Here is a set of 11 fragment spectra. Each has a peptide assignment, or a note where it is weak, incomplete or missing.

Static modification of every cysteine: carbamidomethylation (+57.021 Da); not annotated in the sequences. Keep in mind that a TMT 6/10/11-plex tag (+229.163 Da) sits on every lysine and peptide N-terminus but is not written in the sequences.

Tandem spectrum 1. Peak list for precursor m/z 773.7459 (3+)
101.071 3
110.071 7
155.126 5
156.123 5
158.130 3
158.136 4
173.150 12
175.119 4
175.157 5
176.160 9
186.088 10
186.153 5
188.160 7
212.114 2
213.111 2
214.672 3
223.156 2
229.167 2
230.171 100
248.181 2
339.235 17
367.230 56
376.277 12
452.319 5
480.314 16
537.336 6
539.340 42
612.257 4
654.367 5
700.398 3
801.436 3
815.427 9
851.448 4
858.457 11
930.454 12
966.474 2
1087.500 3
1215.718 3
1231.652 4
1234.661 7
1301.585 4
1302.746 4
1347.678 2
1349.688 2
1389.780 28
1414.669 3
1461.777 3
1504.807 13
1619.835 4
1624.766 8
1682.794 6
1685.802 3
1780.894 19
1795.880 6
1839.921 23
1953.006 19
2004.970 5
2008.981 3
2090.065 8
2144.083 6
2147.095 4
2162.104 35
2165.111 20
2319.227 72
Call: HIGYDDSSKGFDYK [confident]
Error: +0.3 ppm
Annotation:
  110.07 Imm-H
  230.17 intact tag
  339.24 a1
  367.23 b1
  376.28 y1
  452.32 a2
  480.31 b2
  537.34 b3
  539.34 y2
  654.37 y3
  700.40 b4
  801.44 y4
  815.43 b5
  858.46 y5
  930.45 b6
  1215.72 y6
  1302.75 y7
  1389.78 y8
  1461.78 b9
  1504.81 y9
  1619.84 y10
  1780.89 b12
  1839.92 y12
  1953.01 y13
  2319.23 precursor

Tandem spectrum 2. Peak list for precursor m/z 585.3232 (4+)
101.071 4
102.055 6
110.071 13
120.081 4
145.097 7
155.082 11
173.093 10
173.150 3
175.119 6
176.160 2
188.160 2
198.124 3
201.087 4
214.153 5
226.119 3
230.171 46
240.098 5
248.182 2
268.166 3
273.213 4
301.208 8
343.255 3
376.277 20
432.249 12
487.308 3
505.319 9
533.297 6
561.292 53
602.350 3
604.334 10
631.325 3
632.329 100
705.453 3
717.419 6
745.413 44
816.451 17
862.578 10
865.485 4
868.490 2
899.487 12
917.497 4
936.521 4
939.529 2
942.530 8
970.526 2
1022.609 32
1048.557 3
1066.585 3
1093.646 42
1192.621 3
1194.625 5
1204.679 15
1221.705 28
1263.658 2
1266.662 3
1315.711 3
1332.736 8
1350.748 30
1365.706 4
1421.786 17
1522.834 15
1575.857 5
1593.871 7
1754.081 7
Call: AMEALATAEQACKEK [confident]
Error: -0.2 ppm
Annotation:
  101.07 Imm-Q
  102.06 Imm-E
  145.10 AT-28 internal
  155.08 AT-18 internal
  173.09 AT internal
  201.09 EA internal
  230.17 intact tag
  273.21 a1
  301.21 b1
  376.28 y1
  432.25 b2
  487.31 y2-18
  505.32 y2
  533.30 a3
  561.29 b3
  602.35 y6-18^2+
  604.33 a4
  632.33 b4
  717.42 a5
  745.41 b5
  816.45 b6
  862.58 y3
  899.49 b7-18
  917.50 b7
  970.53 b8-18
  1022.61 y4
  1093.65 y5
  1204.68 y6-17
  1221.71 y6
  1332.74 y7-18
  1350.75 y7
  1421.79 y8
  1522.83 y9
  1575.86 y10-18
  1593.87 y10

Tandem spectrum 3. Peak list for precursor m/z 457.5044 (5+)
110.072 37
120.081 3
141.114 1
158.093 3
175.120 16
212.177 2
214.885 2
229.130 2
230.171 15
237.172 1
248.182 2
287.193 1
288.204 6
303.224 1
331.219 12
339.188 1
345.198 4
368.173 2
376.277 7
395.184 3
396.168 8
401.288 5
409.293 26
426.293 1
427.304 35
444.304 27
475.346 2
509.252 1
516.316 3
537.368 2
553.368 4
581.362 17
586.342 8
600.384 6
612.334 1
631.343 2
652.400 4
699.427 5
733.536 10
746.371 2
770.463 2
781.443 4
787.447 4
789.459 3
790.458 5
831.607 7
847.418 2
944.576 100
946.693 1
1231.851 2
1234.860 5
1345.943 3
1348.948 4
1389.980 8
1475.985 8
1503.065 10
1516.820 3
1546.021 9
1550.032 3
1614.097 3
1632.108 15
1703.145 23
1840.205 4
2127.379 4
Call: TIHAELSKLVKK [confident]
Error: -0.2 ppm
Annotation:
  110.07 Imm-H
  230.17 intact tag
  303.22 a1
  331.22 b1
  376.28 y1
  426.29 b2-18
  444.30 b2
  553.37 a3
  581.36 b3
  652.40 b4
  733.54 y2
  781.44 b5
  1389.98 y6
  1503.07 y7
  1614.10 y8-18
  1632.11 y8
  1703.15 y9
  1840.21 y10

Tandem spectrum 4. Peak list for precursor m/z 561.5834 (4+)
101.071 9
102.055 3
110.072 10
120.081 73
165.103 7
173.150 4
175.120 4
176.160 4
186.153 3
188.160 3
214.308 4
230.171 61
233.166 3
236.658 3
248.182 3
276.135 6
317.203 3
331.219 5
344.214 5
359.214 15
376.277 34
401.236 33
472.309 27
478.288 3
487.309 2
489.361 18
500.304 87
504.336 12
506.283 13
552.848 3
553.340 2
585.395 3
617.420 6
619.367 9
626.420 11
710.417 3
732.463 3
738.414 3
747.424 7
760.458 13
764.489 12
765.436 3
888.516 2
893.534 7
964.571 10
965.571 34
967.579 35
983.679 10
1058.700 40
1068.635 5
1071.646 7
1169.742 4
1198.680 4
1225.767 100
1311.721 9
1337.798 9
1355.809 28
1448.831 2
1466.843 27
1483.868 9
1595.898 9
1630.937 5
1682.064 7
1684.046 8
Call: NGVIFQEGGEKHLK [confident]
Error: +0.1 ppm
Annotation:
  101.07 Imm-Q
  102.06 Imm-E
  110.07 Imm-H
  120.08 Imm-F
  230.17 intact tag
  276.14 FQ internal
  344.21 b1
  376.28 y1
  401.24 b2
  472.31 a3
  487.31 EK internal
  489.36 y2
  500.30 b3
  626.42 y3
  732.46 a5
  760.46 b5
  888.52 b6
  983.68 y4
  1169.74 y6
  1337.80 y8-18
  1355.81 y8
  1466.84 y9-17
  1483.87 y9
  1630.94 y10

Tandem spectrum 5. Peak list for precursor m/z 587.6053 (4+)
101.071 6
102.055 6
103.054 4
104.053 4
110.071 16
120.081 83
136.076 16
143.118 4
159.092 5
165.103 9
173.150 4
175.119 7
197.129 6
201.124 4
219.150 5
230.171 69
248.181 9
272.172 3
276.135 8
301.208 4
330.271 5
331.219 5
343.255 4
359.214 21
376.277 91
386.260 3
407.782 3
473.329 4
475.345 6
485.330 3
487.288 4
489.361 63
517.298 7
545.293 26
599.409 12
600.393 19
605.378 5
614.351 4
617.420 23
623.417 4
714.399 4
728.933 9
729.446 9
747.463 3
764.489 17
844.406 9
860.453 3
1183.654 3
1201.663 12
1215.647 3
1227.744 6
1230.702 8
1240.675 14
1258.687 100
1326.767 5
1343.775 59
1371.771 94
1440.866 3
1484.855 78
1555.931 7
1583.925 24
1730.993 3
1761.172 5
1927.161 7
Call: EWPSDKGILVFQLK [confident]
Error: +0.0 ppm
Annotation:
  101.07 Imm-Q
  102.06 Imm-E
  120.08 Imm-F
  159.09 Imm-W
  230.17 intact tag
  276.14 FQ internal
  331.22 a1
  359.21 b1
  376.28 y1
  489.36 y2
  517.30 a2
  545.29 b2
  599.41 y3-18
  600.39 y3-17
  614.35 a3
  617.42 y3
  714.40 PSDKG internal
  747.46 y4-17
  764.49 y4
  844.41 b5
  1183.65 b6-18
  1201.66 b6
  1240.68 b7-18
  1258.69 b7
  1343.78 a8
  1371.77 b8
  1484.86 b9
  1555.93 a10
  1583.93 b10
  1730.99 b11

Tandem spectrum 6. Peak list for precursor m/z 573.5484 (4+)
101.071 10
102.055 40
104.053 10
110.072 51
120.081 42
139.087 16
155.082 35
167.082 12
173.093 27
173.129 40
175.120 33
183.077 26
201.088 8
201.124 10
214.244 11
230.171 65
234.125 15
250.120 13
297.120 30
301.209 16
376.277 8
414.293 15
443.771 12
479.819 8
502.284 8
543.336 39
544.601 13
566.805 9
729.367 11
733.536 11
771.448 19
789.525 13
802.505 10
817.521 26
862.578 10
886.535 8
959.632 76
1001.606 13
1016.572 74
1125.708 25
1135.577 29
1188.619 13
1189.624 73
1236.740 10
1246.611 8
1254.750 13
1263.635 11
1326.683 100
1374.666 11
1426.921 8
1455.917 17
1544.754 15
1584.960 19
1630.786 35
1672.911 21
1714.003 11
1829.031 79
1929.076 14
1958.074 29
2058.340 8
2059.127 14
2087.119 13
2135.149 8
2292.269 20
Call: AIEIDEQQGCKEQER [fairly confident]
Error: +0.7 ppm
Annotation:
  101.07 Imm-Q
  102.06 Imm-E
  175.12 y1
  230.17 intact tag
  301.21 b1
  414.29 b2
  543.34 b3
  771.45 b5
  1135.58 y7
  1246.61 y8-17
  1263.64 y8
  1374.67 y9-17

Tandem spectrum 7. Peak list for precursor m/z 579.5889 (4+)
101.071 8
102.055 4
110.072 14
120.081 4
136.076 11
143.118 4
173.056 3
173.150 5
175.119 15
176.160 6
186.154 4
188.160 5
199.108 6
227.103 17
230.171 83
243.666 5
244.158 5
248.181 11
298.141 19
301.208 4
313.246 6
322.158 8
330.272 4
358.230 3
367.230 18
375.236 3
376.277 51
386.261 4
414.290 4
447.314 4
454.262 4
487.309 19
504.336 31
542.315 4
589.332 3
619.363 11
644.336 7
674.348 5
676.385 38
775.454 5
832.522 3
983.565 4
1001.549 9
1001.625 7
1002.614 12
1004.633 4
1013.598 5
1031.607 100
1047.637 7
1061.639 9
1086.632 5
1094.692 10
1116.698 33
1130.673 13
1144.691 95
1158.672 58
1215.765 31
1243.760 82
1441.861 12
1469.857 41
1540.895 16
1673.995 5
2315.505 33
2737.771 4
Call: HSYGKLVPEAVGDQK [confident]
Error: +0.5 ppm
Annotation:
  101.07 Imm-Q
  102.06 Imm-E
  110.07 Imm-H
  136.08 Imm-Y
  173.06 GD internal
  199.11 PE-28 internal
  227.10 PE internal
  230.17 intact tag
  244.16 y2-17^2+
  298.14 PEA internal
  367.23 b1
  376.28 y1
  454.26 b2
  487.31 y2-17
  504.34 y2
  589.33 a3
  619.36 y3
  674.35 b4
  676.39 y4
  775.45 y5
  1013.60 b5-18
  1031.61 b5
  1116.70 a6
  1144.69 b6
  1215.77 a7
  1243.76 b7
  1441.86 a9
  1469.86 b9
  1540.90 b10

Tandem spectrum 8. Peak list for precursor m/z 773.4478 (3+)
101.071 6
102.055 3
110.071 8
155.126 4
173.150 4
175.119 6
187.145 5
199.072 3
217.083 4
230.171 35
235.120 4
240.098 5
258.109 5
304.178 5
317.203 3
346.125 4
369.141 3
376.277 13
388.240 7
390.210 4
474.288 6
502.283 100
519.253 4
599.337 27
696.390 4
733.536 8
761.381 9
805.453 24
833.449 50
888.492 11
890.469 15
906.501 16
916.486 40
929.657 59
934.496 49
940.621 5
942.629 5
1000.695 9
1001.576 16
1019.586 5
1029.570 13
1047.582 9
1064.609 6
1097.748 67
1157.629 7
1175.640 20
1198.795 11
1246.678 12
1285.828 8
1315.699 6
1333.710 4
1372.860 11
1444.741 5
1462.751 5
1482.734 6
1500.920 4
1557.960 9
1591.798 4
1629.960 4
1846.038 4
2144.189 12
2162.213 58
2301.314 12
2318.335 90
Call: QKQIEKDLEEQSR [fairly confident]
Error: +0.2 ppm
Annotation:
  101.07 Imm-Q
  102.06 Imm-E
  175.12 y1
  230.17 intact tag
  390.21 y3
  519.25 y4
  761.38 y6
  1557.96 b7
  2318.34 precursor

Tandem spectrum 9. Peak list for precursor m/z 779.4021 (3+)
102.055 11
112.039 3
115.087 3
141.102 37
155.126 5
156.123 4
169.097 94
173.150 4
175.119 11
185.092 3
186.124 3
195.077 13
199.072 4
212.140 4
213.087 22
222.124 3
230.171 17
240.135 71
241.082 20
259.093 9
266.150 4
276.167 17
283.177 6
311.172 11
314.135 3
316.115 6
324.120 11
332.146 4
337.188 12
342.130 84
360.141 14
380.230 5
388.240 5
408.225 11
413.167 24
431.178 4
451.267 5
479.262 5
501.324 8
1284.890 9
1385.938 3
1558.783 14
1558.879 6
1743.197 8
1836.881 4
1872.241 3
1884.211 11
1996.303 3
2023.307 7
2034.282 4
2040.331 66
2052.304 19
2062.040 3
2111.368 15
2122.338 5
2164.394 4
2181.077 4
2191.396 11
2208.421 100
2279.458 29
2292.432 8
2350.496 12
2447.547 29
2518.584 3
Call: ASLPCSQEEATGGAKDTR [tentative]
Annotation:
  102.06 Imm-E
  175.12 y1
  230.17 intact tag
  276.17 y2
  388.24 b2
  501.32 b3

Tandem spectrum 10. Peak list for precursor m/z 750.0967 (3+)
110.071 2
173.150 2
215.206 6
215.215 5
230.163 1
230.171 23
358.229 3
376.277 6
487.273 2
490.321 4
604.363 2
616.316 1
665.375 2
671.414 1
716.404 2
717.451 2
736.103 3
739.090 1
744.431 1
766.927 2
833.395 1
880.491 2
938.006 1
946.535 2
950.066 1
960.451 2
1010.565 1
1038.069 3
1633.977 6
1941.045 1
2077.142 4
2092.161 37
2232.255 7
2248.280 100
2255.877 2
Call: QEESEQIKTLNNK [fairly confident]
Error: +0.2 ppm
Annotation:
  230.17 intact tag
  358.23 b1
  376.28 y1
  487.27 b2
  490.32 y2
  604.36 y3
  616.32 b3
  717.45 y4
  744.43 precursor-17^3+
  960.45 b6
  2248.28 precursor

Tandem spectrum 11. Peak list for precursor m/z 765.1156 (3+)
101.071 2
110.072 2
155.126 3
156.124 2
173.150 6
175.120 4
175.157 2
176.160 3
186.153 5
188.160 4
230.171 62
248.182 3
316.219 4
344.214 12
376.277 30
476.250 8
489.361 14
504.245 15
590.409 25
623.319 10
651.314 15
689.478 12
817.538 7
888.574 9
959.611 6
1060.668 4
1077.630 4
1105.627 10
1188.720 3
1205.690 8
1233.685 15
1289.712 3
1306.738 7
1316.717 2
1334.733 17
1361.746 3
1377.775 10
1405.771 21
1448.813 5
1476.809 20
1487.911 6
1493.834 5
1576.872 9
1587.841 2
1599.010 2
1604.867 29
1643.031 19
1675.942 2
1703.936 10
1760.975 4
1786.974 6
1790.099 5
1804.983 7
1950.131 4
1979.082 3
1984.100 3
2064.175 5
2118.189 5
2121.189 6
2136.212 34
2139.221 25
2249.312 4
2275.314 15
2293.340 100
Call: NCFPKQTAAQVTLK [confident]
Error: +0.7 ppm
Annotation:
  101.07 Imm-Q
  230.17 intact tag
  316.22 a1
  344.21 b1
  376.28 y1
  476.25 a2
  489.36 y2
  504.25 b2
  590.41 y3
  623.32 a3
  651.31 b3
  689.48 y4
  817.54 y5
  888.57 y6
  959.61 y7
  1060.67 y8
  1077.63 a5
  1105.63 b5
  1188.72 y9
  1205.69 a6
  1233.69 b6
  1306.74 a7
  1316.72 b7-18
  1334.73 b7
  1377.78 a8
  1405.77 b8
  1448.81 a9
  1476.81 b9
  1576.87 a10
  1587.84 b10-17
  1604.87 b10
  1643.03 y11
  1675.94 a11
  1703.94 b11
  1786.97 b12-18
  1790.10 y12
  1804.98 b12
  1950.13 y13
  2293.34 precursor

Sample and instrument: The biological material was derived from Homo sapiens. The peptides result from digestion with trypsin. The mass spectrometer used for acquisition was Q Exactive HF-X. Processing: isotope clusters collapsed and converted to charge 1; other peaks left as measured.